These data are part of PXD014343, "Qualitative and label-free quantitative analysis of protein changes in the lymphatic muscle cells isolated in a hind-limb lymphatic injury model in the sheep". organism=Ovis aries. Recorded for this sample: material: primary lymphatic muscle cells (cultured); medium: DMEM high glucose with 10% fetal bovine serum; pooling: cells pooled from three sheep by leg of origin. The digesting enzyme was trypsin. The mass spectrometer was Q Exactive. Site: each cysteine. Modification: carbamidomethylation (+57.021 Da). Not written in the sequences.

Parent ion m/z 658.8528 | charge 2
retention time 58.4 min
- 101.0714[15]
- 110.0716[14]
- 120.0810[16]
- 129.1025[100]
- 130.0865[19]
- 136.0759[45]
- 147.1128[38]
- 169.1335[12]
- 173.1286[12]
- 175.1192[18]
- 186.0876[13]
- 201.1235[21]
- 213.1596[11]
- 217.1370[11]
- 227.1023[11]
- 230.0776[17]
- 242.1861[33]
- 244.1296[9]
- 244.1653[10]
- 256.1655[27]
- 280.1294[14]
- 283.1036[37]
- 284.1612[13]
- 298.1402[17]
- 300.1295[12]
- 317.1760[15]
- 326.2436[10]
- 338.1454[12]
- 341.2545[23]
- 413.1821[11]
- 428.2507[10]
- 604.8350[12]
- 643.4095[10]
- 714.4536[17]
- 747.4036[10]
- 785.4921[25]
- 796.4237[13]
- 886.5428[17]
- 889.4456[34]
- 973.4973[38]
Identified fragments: {"y1": 147.1128, "y8": 889.4456, "b4": 428.2507, "y1-H2O": 129.1025, "y1-NH3": 130.0865, "b3-NH3": 298.1402, "a1": 101.0714}
Call: QVSIPDVNVSMK - uncertain, 40%; alternatively something unlisted - uncertain, 60%